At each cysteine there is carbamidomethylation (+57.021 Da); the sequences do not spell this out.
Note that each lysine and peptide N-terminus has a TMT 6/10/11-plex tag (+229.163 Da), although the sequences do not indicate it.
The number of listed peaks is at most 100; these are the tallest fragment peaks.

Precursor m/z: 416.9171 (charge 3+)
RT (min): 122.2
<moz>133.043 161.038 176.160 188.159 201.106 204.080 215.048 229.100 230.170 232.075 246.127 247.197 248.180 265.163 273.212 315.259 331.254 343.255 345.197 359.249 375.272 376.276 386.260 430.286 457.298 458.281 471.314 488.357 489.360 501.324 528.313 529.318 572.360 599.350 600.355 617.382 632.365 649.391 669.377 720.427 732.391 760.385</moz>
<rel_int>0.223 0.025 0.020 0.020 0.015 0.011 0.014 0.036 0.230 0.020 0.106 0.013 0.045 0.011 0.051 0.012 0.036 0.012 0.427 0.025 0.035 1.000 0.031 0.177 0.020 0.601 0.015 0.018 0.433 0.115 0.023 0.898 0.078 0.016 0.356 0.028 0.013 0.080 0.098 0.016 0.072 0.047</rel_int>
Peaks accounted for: 133.04 imm. C(cam), 204.08 internal-AC-CO, 230.17 intact tag, 232.08 internal-AC, 345.20 b1, 359.25 y1-NH3, 376.28 y1, 430.29 a2, 458.28 b2, 489.36 y2, 501.32 a3, 529.32 b3, 572.36 a4, 600.36 b4, 632.37 y3-NH3, 649.39 y3, 720.43 y4, 732.39 a5, 760.39 b5
Ranking:
1) DLAACIK (high)
Precursor error: -1.5 ppm
Matched intensity: 87%
Backbone bonds with an ion: 6 of 6
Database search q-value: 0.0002
Protein: Isocitrate dehydrogenase [NADP] cytoplasmic (IDH1, O75874)
Taxon: Homo sapiens
Observed mass: 1247.729 Da

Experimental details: Sample organism: Homo sapiens. Sample conditions: material: lung tissue; clinical group: never-smoker lung adenocarcinoma without EGFR or ALK alteration; extract: tryptic peptides, high-pH reversed-phase fraction, global proteome; fraction: 3. Protease for the digest: trypsin. MS2 spectra: HCD, acquired on Q Exactive.